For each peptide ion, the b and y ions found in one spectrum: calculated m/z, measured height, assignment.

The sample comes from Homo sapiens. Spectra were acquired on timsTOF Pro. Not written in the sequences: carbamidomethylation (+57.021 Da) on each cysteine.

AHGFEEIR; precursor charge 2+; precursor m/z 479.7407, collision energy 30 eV
```text
750.378; 53 = y6
693.357; 19 = y5
546.288; 22 = y4
542.236; 35 = b5
417.246; 59 = y3
288.203; 100 = y2
```

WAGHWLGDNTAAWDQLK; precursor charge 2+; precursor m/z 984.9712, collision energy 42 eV
```text
1517.738; 43 = y13
1046.526; 38 = y9
923.416; 48 = b8
831.436; 68 = y7
760.399; 42 = y6
751.367; 69 = b6
689.362; 42 = y5
638.283; 32 = b5
503.282; 45 = y4
388.255; 100 = y3
```

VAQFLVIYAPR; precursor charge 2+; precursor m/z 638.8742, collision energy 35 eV
```text
1177.673; 32 = y10
1106.636; 39 = y9
978.577; 64 = y8
831.509; 39 = y7
718.425; 43 = y6
658.392; 39 = b6
619.356; 44 = y5
559.324; 43 = b5
506.272; 88 = y4
446.240; 52 = b4
299.171; 61 = b3
272.172; 100 = y2
```

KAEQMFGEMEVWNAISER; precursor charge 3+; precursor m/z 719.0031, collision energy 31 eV
```text
1280.565; 26 = b11
1234.589; 32 = y10
1181.497; 27 = b10
1103.548; 22 = y9
1052.454; 14 = b9
974.505; 89 = y8
921.413; 28 = b8
875.437; 84 = y7
826.366; 44 = b14 2+
735.349; 25 = b6
733.826; 45 = b12 2+
689.358; 54 = y6
591.252; 100 = b10 2+
588.281; 55 = b5
575.315; 36 = y5
504.278; 60 = y4
396.689; 41 = b7 2+
391.194; 41 = y3
345.182; 72 = y6 2+
304.162; 60 = y2
```